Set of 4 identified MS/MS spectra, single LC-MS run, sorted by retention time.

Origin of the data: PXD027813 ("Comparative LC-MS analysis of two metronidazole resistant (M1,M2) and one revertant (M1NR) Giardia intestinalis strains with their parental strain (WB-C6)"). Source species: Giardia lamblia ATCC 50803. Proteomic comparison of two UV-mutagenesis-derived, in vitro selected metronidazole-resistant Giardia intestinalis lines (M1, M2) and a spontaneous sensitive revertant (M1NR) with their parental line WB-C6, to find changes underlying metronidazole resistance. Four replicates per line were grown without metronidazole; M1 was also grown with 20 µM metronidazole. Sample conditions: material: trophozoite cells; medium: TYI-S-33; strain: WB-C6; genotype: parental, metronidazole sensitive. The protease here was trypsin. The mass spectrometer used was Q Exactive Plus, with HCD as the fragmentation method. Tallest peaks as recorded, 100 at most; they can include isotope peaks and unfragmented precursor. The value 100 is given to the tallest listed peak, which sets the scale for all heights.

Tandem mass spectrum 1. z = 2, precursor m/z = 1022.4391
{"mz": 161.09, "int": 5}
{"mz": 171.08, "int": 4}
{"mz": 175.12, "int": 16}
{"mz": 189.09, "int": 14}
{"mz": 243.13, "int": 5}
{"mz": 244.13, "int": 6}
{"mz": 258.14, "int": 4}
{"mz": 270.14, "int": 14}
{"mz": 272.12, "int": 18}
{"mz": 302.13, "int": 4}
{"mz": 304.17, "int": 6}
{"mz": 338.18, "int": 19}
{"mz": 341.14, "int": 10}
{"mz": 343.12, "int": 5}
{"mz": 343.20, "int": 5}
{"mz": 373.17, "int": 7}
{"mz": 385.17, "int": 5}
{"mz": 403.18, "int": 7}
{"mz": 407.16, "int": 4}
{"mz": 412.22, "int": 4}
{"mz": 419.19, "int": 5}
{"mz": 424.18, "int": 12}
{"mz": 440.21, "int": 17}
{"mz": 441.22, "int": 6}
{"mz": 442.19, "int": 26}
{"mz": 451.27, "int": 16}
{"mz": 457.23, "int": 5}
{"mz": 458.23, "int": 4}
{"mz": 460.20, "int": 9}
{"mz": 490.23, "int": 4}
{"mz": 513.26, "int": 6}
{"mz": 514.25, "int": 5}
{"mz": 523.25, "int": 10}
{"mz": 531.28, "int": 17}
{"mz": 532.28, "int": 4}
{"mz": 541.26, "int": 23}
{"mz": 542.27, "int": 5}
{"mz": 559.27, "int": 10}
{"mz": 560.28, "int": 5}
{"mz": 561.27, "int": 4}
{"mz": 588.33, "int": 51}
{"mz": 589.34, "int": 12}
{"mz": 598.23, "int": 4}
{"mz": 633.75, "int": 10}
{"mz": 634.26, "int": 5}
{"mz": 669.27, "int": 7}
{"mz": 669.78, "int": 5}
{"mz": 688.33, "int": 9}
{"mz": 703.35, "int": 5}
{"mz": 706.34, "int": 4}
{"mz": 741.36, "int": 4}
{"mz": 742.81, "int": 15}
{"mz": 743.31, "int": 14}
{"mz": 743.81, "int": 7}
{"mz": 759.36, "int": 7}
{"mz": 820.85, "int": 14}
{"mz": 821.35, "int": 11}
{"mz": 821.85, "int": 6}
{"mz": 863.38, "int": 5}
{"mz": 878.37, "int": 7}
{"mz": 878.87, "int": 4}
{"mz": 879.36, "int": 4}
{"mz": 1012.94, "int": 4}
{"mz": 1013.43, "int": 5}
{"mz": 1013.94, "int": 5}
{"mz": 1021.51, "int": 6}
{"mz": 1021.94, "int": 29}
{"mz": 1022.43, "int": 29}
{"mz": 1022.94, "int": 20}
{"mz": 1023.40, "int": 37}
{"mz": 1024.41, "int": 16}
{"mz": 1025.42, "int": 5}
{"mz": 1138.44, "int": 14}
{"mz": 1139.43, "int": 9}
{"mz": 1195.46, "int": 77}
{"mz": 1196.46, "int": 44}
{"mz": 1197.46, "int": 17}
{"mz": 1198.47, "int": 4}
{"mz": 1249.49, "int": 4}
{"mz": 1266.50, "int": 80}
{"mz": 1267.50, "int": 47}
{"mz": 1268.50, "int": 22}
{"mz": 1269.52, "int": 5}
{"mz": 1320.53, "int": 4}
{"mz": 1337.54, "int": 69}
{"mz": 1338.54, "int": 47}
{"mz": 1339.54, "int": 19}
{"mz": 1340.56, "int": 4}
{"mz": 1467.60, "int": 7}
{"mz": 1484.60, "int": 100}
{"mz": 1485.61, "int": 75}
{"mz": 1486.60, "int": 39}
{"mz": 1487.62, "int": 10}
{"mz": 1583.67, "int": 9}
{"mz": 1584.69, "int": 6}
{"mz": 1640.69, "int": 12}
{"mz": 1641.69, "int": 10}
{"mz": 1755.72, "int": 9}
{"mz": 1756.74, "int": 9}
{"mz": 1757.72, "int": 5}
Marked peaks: 161.09 [a2], 171.08 [b2-H2O], 175.12 [y1], 189.09 [b2], 270.14 [b3-H2O], 272.12 [int. VDG], 302.13 [int. SVD], 304.17 [int. GVF], 338.18 [y2], 385.17 [b4-H2O], 403.18 [b4], 419.19 [int. DGVF], 442.19 [b5-H2O], 451.27 [y3], 460.20 [b5], 531.28 [a6], 532.28 [a6 iso1], 541.26 [b6-H2O], 542.27 [b6-H2O iso1], 559.27 [b6], 560.28 [b6 iso1], 588.33 [y4], 598.23 [y9++], 633.75 [y10++], 634.26 [y10++ iso1], 669.27 [y11++], 688.33 [b7-H2O], 703.35 [y5], 706.34 [b7], 742.81 [y12++], 743.31 [y12++ iso1], 743.81 [y12++ iso2], 759.36 [b8-H2O], 820.85 [y14++], 821.35 [y14++ iso1], 821.85 [y14++ iso2], 863.38 [y6], 878.37 [y15++], 878.87 [y15++ iso1], 879.36 [y15++ iso2], 1013.43 [precursor-NH3++], 1013.94 [precursor-NH3++ iso1], 1021.94 [precursor++], 1138.44 [y8], 1139.43 [y8 iso1], 1195.46 [y9], 1196.46 [y9 iso1], 1197.46 [y9 iso2], 1198.47 [y9 iso3], 1266.50 [y10], 1267.50 [y10 iso1], 1268.50 [y10 iso2], 1269.52 [y10 iso3], 1337.54 [y11], 1338.54 [y11 iso1], 1339.54 [y11 iso2], 1484.60 [y12], 1485.61 [y12 iso1], 1486.60 [y12 iso2], 1487.62 [y12 iso3], 1583.67 [y13], 1640.69 [y14], 1641.69 [y14 iso1], 1755.72 [y15]
Peptide candidates:
1. TSVDGVFAAGDC[Carbamidomethyl]C[Carbamidomethyl]DHLYR picked at isotope +1: 99%
Cleavages seen: 15 of 17
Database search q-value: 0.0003
Organism: Giardia intestinalis
Order not fixed by the main ion series: T1-S2, D11-C12

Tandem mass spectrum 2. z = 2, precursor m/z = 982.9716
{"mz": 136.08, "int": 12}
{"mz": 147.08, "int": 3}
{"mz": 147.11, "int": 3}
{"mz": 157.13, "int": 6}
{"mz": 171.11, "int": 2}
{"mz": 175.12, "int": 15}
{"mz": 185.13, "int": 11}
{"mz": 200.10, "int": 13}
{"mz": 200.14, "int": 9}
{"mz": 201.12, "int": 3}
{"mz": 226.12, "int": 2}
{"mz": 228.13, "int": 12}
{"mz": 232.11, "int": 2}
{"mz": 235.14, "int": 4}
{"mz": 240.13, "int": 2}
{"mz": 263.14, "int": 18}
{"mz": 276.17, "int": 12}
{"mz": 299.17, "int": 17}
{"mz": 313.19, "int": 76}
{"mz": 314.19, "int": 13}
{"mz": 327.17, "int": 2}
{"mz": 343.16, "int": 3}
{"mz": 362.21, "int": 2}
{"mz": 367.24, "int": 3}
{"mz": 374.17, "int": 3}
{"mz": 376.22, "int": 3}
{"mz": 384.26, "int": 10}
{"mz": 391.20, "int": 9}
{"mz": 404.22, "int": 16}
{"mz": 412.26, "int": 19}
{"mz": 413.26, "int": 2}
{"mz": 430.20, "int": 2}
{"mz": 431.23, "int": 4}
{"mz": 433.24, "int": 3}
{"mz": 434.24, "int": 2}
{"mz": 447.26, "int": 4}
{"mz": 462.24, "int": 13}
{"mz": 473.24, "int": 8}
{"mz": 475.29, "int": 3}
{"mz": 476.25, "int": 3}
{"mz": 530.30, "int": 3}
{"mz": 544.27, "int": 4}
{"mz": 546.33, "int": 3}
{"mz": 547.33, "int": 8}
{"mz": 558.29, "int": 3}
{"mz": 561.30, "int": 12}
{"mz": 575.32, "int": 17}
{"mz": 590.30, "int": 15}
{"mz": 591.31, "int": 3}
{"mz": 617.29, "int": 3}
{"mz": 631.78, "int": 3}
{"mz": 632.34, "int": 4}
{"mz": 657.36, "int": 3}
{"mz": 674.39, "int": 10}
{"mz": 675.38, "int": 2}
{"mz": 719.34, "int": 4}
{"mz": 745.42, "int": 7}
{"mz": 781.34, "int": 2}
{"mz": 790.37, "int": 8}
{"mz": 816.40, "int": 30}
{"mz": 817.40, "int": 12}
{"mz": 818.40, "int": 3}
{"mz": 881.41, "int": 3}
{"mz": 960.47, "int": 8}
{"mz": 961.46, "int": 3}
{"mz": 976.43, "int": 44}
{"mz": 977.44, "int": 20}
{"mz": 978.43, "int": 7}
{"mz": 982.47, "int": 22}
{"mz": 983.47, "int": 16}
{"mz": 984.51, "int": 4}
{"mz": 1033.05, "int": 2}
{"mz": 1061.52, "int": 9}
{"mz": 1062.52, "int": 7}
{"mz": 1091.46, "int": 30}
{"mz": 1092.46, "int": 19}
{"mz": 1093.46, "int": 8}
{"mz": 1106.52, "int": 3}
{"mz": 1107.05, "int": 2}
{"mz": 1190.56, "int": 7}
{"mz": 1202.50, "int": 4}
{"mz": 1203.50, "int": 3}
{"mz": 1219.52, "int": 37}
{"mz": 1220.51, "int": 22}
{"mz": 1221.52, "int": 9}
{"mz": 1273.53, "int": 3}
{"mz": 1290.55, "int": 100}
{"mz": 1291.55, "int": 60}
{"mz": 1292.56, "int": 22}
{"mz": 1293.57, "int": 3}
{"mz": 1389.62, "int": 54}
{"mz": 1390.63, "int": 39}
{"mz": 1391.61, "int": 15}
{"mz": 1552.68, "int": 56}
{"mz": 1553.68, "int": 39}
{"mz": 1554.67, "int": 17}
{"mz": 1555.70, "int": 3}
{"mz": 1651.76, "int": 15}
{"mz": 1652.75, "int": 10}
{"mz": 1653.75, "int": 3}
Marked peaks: 136.08 [Y immonium], 157.13 [a2], 171.11 [int. VA], 175.12 [y1], 185.13 [b2], 200.10 [int. AQ], 200.14 [int. QV-CO], 228.13 [int. QV], 235.14 [int. VY-CO], 263.14 [int. VY], 276.17 [y2], 299.17 [int. AQV], 313.19 [b3], 314.19 [b3 iso1], 362.21 [int. VYV], 384.26 [a4], 391.20 [int. QVY], 404.22 [y3], 412.26 [b4], 433.24 [int. VYVA], 462.24 [int. AQVY], 558.29 [b5-NH3], 575.32 [b5], 590.30 [y4], 591.31 [y4 iso1], 657.36 [b6-NH3], 674.39 [b6], 719.34 [y5], 745.42 [b7], 816.40 [y6], 881.41 [y14-H2O++], 976.43 [y7], 977.44 [y7 iso1], 978.43 [y7 iso2], 982.47 [precursor++], 1091.46 [y8], 1092.46 [y8 iso1], 1093.46 [y8 iso2], 1202.50 [y9-NH3], 1203.50 [y9-NH3 iso1], 1219.52 [y9], 1220.51 [y9 iso1], 1221.52 [y9 iso2], 1273.53 [y10-NH3], 1290.55 [y10], 1291.55 [y10 iso1], 1292.56 [y10 iso2], 1293.57 [y10 iso3], 1389.62 [y11], 1390.63 [y11 iso1], 1552.68 [y12], 1553.68 [y12 iso1], 1554.67 [y12 iso2], 1651.76 [y13], 1652.75 [y13 iso1], 1653.75 [y13 iso2]
Peptide candidates:
1. IAQVYVAQDC[Carbamidomethyl]PEWQTR picked at isotope +1: 99%
Cleavages seen: 14 of 15
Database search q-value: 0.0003
Organism: Giardia intestinalis
Order not fixed by the main ion series: I1-A2

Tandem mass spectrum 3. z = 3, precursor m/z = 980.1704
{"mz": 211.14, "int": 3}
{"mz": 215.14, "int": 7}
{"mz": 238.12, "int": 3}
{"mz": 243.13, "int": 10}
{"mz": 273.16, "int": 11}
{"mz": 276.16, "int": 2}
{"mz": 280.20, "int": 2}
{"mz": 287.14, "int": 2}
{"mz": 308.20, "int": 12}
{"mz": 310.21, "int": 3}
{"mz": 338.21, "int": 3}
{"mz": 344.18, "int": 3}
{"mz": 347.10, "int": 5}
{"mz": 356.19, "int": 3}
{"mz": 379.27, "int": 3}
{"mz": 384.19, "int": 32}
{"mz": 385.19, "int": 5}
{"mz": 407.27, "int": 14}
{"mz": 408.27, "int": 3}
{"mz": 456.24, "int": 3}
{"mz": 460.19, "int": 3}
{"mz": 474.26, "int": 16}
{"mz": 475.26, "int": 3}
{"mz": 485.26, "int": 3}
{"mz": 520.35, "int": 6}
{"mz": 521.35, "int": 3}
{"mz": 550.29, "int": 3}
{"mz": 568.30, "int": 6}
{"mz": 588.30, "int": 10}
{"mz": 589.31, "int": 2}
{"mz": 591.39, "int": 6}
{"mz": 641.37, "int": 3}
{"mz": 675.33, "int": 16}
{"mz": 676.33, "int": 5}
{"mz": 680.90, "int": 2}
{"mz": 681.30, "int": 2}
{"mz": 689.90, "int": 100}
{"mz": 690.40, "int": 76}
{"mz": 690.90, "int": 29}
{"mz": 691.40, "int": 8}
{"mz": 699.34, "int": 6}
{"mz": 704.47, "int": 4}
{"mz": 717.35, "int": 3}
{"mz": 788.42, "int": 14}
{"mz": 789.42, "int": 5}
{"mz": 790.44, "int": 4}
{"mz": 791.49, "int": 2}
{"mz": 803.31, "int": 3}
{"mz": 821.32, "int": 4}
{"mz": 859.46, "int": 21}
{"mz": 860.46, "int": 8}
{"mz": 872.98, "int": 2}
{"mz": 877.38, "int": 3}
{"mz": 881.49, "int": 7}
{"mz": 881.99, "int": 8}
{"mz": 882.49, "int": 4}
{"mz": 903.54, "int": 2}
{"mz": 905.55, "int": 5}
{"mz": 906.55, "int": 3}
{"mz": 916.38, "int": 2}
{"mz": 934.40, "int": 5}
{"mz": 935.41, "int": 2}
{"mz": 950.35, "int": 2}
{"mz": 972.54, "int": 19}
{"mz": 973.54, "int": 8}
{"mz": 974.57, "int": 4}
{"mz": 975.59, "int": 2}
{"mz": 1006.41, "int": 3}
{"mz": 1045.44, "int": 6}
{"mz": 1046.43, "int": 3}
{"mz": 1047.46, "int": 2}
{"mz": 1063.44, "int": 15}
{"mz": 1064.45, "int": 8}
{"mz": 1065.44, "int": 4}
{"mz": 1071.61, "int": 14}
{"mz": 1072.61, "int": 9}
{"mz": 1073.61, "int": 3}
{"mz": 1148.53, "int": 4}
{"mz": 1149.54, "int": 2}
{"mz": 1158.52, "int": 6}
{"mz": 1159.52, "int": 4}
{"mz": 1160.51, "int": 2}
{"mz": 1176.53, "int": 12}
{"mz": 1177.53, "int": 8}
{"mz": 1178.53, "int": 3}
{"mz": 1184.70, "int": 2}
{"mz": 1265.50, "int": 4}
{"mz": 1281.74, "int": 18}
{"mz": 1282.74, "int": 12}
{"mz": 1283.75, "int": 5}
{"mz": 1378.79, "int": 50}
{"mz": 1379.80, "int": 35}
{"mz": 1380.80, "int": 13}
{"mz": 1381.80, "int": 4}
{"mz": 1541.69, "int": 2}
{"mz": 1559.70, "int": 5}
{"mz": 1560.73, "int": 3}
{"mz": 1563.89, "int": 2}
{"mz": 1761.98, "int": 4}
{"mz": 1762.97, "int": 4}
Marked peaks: 211.14 [int. LP], 215.14 [a2], 243.13 [b2], 276.16 [y2], 287.14 [int. TGQ], 308.20 [int. PPI], 310.21 [int. PIV], 338.21 [b3-H2O], 344.18 [int. LET], 347.10 [int. C[Carbamidomethyl]EG], 384.19 [int. PTGQ], 385.19 [int. PTGQ iso1], 407.27 [int. PPIV], 408.27 [int. PPIV iso1], 456.24 [y4-H2O], 460.19 [int. C[Carbamidomethyl]EGL], 474.26 [y4], 475.26 [y4 iso1], 485.26 [b4], 520.35 [int. PPIVL], 521.35 [int. PPIVL iso1], 568.30 [b5-H2O], 588.30 [y5], 589.31 [y5 iso1], 591.39 [int. PPIVLA], 641.37 [y12++], 675.33 [y6], 676.33 [y6 iso1], 680.90 [y13-H2O++], 689.90 [y13++], 690.40 [y13++ iso1], 690.90 [y13++ iso2], 691.40 [y13++ iso3], 699.34 [b6-H2O], 717.35 [b6], 788.42 [y7], 789.42 [y7 iso1], 859.46 [y8], 860.46 [y8 iso1], 872.98 [y17-NH3++], 877.38 [b7], 881.49 [y17++], 881.99 [y17++ iso1], 882.49 [y17++ iso2], 972.54 [y9], 973.54 [y9 iso1], 1006.41 [b8], 1045.44 [b9-H2O], 1063.44 [b9], 1064.45 [b9 iso1], 1065.44 [b9 iso2], 1071.61 [y10], 1072.61 [y10 iso1], 1073.61 [y10 iso2], 1148.53 [a10], 1149.54 [a10 iso1], 1158.52 [b10-H2O], 1159.52 [b10-H2O iso1], 1176.53 [b10], 1177.53 [b10 iso1], 1178.53 [b10 iso2], 1184.70 [y11], 1281.74 [y12], 1282.74 [y12 iso1], 1283.75 [y12 iso2], 1378.79 [y13], 1379.80 [y13 iso1], 1380.80 [y13 iso2], 1381.80 [y13 iso3], 1541.69 [b14-H2O], 1559.70 [b14], 1563.89 [y15], 1761.98 [y17]
Peptide candidates:
1. EILETMC[Carbamidomethyl]EGLPTGQPPIVLALSNPTEK picked at isotope +1: 99%
Cleavages seen: 19 of 26
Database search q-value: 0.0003
Organism: Giardia intestinalis
Order not fixed by the main ion series: E1-I2, L3-E4, T5-M6, P11-T12, G13-Q14, P24-T25, E26-K27

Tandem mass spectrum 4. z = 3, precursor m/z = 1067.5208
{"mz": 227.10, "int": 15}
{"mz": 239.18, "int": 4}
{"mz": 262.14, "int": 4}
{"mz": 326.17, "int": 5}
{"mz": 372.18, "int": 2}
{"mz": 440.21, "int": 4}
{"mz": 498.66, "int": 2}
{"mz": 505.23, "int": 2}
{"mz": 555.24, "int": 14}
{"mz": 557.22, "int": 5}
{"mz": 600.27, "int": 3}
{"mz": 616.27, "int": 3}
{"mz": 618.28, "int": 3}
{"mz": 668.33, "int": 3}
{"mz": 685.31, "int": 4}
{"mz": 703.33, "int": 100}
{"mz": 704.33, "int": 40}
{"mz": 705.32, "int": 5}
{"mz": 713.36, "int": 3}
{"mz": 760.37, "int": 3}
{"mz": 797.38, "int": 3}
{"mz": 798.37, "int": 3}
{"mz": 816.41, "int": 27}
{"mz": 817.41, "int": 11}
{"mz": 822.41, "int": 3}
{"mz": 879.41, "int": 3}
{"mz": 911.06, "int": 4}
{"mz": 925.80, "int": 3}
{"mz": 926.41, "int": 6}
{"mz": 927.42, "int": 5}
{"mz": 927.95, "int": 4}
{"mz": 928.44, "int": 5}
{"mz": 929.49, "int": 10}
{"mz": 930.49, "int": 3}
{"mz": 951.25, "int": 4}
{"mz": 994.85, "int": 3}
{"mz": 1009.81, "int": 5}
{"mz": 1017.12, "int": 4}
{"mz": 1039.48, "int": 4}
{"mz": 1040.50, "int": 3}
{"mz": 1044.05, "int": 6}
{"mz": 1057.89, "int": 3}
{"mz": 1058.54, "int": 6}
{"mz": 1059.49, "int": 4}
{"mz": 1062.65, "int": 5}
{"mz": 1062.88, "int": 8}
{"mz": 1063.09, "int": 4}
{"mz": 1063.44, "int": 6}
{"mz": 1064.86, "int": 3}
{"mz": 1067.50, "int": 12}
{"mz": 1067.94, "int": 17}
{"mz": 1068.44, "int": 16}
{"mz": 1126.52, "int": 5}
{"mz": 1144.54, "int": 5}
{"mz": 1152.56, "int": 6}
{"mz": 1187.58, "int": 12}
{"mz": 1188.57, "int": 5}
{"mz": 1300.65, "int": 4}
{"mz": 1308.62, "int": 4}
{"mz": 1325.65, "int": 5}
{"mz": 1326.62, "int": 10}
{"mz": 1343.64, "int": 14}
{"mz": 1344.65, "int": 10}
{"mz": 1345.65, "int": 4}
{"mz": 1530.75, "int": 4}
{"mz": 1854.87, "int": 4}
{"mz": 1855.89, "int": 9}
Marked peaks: 227.10 [int. PE], 262.14 [y2], 326.17 [int. PEV], 372.18 [int. LEE], 440.21 [int. PEVN], 505.23 [y4], 555.24 [int. PEVND], 557.22 [int. PTDQD], 618.28 [b7], 668.33 [int. PEVNDL], 685.31 [y6-H2O], 703.33 [y6], 704.33 [y6 iso1], 713.36 [b8-H2O], 816.41 [y7], 879.41 [y15++], 927.95 [y16++], 928.44 [y16++ iso1], 929.49 [y8], 930.49 [y8 iso1], 1058.54 [y9], 1126.52 [b12-H2O], 1144.54 [b12], 1187.58 [y10], 1300.65 [y11], 1325.65 [b14-H2O], 1326.62 [b14-NH3], 1343.64 [b14], 1344.65 [b14 iso1], 1345.65 [b14 iso2], 1854.87 [y16]
Peptide candidates:
1. LSSGTGDLGNELAQPEVNDLEELLPTDQDK picked at isotope +3: 90%
Cleavages seen: 12 of 29
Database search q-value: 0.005
Organism: Giardia intestinalis
Order not fixed by the main ion series: L1-D7, L8-L12, A13-Q14, E16-D19, P25-T26, D27-Q28, D29-K30